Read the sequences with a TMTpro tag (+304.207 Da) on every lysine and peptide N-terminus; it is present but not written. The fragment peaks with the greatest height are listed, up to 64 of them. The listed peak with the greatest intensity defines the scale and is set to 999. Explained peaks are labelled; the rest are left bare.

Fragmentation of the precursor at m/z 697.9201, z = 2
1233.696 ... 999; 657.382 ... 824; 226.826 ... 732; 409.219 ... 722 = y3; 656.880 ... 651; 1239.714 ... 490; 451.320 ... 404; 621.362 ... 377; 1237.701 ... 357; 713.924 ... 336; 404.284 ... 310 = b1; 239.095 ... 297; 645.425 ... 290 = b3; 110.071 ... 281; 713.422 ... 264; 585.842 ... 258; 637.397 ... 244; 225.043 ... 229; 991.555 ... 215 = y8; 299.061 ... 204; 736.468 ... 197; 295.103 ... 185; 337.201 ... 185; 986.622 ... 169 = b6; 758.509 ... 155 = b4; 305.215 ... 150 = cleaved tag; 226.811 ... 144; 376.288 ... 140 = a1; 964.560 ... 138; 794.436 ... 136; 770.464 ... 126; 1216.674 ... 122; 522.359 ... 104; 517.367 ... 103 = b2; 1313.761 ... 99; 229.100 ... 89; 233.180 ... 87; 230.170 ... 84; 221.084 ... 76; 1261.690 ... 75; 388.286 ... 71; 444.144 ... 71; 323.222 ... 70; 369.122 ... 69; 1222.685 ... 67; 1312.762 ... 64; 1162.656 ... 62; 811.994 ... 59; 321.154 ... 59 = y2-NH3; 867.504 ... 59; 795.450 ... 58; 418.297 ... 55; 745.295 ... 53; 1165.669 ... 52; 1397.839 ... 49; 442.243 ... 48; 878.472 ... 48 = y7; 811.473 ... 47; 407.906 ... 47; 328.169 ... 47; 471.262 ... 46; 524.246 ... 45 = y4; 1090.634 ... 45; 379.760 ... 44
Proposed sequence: VLQLIN(+0.98)AYR
Chance of being right: 99%
Other contenders: n/a
Precursor error: +0.2 ppm | Measured neutral mass: 1393.826 Da | Stretches of unproven order: A7-R9

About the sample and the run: The peptides result from digestion with trypsin. Acquisition was done on Orbitrap Fusion Lumos.